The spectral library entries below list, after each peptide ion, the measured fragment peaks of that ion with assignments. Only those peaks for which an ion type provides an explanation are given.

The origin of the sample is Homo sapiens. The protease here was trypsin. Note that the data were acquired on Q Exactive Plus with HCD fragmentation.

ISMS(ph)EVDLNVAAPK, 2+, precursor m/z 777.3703
244.165, 999 <y2>
104.053, 396 <immonium M>
827.461, 350 <y8>
315.202, 330 <y3>
201.123, 247 <b2>
386.239, 239 <y4>
129.102, 218 <y1-H2O>
147.113, 203 <y1>
173.128, 191 <a2>
926.531, 179 <y9>
226.155, 179 <y2-H2O>
599.350, 137 <y6>
712.434, 117 <y7>
143.081, 104 <internal-AA>
1124.592, 99 <y11-H3PO4>
191.084, 94 <internal-SM-CO>
485.309, 92 <y5>
401.184, 87 <b4-H3PO4>
628.319, 83 <y12-H3PO4++>
130.086, 78 <y1-NH3>
219.080, 74 <internal-SM>
343.161, 72 <internal-DLN>
169.097, 72 <internal-AP>
102.055, 71 <immonium E>
201.069, 65 <internal-SM-H2O>
442.229, 61 <internal-VDLN>
562.800, 60 <y11-H3PO4++>
141.102, 55 <internal-AP-CO>
183.112, 52 <b2-H2O>
629.301, 51 <b6-H3PO4>
285.155, 48 <internal-NVA>
530.228, 48 <b5-H3PO4>
314.153, 46 <b3-H2O>
1255.630, 46 <y12-H3PO4>
744.320, 44 <b7-H3PO4>
1342.664, 40 <y13-H3PO4>
214.117, 38 <internal-NV>
1055.580, 37 <y10>
Chance of being right: 0.99

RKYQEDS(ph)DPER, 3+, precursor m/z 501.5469
401.214, 999 <y3>
136.076, 817 <immonium Y>
175.119, 651 <y1>
112.087, 166 <immonium R-NH3>
158.092, 100 <y1-NH3>
157.108, 96 <y1-H2O>
384.187, 92 <y3-NH3>
201.110, 87 <y3++>
285.204, 81 <b2>
304.159, 73 <y2>
420.272, 70 <a3>
268.176, 68 <b2-NH3>
102.055, 67 <immonium E>
576.320, 67 <b4>
199.107, 64 <internal-PE-CO>
585.263, 63 <y5-H3PO4>
286.150, 59 <y2-H2O>
700.286, 59 <y6-H3PO4>
227.102, 56 <internal-PE>
559.297, 48 <b4-NH3>
101.071, 48 <immonium Q>
548.329, 44 <a4>
383.201, 43 <y3-H2O>
448.265, 42 <b3>
215.631, 40 <b3-H2O++>
705.365, 24 <b5>
Chance of being right: 0.99

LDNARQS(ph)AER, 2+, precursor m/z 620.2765
571.289, 999 <precursor-H3PO4++>
457.233, 369 <y8-H3PO4++>
175.119, 202 <y1>
375.198, 41 <y3>
967.461, 40 <b9-H3PO4>
158.093, 40 <y1-NH3>
112.087, 37 <immonium R-NH3>
229.118, 33 <b2>
514.745, 25 <y9-H3PO4++>
201.123, 24 <a2>
444.220, 23 <y4-H3PO4>
157.108, 21 <y1-H2O>
767.385, 18 <b7-H3PO4>
570.297, 18 <b5>
838.422, 17 <b8-H3PO4>
Chance of being right: 0.99